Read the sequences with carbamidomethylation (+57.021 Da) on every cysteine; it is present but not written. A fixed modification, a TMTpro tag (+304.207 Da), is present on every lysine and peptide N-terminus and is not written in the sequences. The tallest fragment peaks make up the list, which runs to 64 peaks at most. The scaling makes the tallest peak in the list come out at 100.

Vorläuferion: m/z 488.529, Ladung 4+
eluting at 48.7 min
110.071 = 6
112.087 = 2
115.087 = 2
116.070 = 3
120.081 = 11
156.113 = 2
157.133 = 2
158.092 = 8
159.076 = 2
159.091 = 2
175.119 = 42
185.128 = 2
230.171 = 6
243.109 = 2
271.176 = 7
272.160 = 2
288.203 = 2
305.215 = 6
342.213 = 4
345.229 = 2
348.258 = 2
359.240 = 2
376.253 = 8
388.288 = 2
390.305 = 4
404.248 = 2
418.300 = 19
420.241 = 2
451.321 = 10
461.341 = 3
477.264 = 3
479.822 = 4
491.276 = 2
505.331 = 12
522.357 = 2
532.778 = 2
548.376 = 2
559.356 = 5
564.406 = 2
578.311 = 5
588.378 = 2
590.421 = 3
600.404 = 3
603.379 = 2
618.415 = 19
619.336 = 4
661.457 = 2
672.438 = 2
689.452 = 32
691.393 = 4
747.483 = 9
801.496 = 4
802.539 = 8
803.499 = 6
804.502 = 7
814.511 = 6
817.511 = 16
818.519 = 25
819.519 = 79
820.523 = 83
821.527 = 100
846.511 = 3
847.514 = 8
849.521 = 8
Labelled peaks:
| m/z | ion |
|---|---|
| 110.071 | imm(H) |
| 305.215 | tag ion |
| 451.321 | y1 |
| 477.264 | b2 |
| 578.311 | b3 |
| 588.378 | y2 |
| 691.393 | b4 |
Hits:
1. GDTLMAATLGQHK, 0.90
Formula: C72[13C]14H145N19[15N]4O25S
Calculated mass: 1950.0854 Da
Share of listed intensity explained: 6%
Bond coverage: 5 of 12
Species: Homo sapiens
Observed mass: 1950.087 Da

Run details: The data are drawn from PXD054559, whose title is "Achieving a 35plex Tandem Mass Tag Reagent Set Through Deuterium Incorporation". The biological material was derived from Homo sapiens. Sample details: material: cells. Cleavage enzyme: trypsin. Tandem mass spectra were obtained by HCD.